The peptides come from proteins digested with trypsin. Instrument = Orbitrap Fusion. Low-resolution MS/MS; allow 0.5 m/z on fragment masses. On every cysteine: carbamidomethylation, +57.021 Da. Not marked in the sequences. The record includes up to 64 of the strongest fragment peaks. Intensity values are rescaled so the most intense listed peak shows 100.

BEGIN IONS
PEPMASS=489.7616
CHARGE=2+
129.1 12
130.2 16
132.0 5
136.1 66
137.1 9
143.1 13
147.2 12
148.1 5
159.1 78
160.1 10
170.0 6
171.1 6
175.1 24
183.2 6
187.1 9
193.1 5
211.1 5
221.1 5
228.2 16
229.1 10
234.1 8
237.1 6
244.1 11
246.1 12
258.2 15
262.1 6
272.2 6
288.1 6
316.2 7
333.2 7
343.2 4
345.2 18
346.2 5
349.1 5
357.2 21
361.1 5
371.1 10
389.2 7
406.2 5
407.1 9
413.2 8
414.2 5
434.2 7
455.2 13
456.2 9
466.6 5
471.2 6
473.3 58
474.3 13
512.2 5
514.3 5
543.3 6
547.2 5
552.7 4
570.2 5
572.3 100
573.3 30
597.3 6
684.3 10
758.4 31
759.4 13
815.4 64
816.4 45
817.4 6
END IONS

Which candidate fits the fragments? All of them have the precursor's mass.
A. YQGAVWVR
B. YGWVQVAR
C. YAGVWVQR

Answer: B
Matched b and y ions per candidate: 4 for A, 10 for B and 2 for C.

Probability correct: 0.99
Labelled peaks: 159.1 -> W immonium | 175.1 -> y1 | 193.1 -> a2 | 221.1 -> b2 | 228.2 -> y2-H2O | 237.1 -> y4²⁺ | 246.1 -> y2 | 345.2 -> y3 | 389.2 -> b3-H2O | 407.1 -> b3 | 455.2 -> y4-H2O | 473.3 -> y4 | 474.3 -> y4 13C | 572.3 -> y5 | 573.3 -> y5 13C | 758.4 -> y6 | 759.4 -> y6 13C | 815.4 -> y7